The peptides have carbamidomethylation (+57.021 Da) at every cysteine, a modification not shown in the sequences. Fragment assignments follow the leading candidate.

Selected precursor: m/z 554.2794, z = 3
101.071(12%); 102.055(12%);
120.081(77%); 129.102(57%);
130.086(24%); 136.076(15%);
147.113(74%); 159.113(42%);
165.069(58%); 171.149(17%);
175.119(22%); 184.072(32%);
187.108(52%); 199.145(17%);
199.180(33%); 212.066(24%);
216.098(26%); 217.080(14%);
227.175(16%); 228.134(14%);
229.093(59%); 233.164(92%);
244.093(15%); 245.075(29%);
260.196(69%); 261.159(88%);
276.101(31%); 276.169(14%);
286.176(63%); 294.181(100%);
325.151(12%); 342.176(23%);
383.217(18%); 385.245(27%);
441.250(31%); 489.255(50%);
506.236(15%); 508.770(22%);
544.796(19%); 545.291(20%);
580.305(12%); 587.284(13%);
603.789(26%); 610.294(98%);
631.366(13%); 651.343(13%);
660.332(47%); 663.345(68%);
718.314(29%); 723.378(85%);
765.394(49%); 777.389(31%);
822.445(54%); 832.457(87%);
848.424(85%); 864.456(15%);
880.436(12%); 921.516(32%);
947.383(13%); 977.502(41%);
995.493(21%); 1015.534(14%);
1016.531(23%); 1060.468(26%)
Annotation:
147.113  y1 +K
260.196  y2 +I
383.217  y6^2+
977.502  y8 +PD
489.255  y8^2+
603.789  y10^2+ +ND
660.332  y11^2+ +L
229.093  b2 +NN
342.176  b3 +I
129.102  y1-18
130.086  y1-17
212.066  b2-17
325.151  b3-17
506.236  int. DYRA
718.314  int. PDYRAD
136.076  immonium Y
Best candidate: NNILNDPDYRADIK, 0.99
Formula: C71H113N21O25 | Calculated monoisotopic mass: 1659.8216 Da | Precursor mass error: -3.2 ppm | Matched intensity: 25% | Backbone bonds with an ion: 7 of 13 | Residues whose order the peaks leave open: N5-D6, P7-D8, Y9-D12
Apparently also in the isolation window: SVVVLGSGAYR/2 at m/z 554.31, with y1 175.119, b2 187.108, b3 286.176, b4 385.245, y6 610.294, y7 723.378, y8 822.445, y9 921.516

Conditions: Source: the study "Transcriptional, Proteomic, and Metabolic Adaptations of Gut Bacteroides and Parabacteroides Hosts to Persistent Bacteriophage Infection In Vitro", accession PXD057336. The peptides come from proteins digested with trypsin. Note that the data were acquired on Orbitrap Exploris 480 with HCD fragmentation.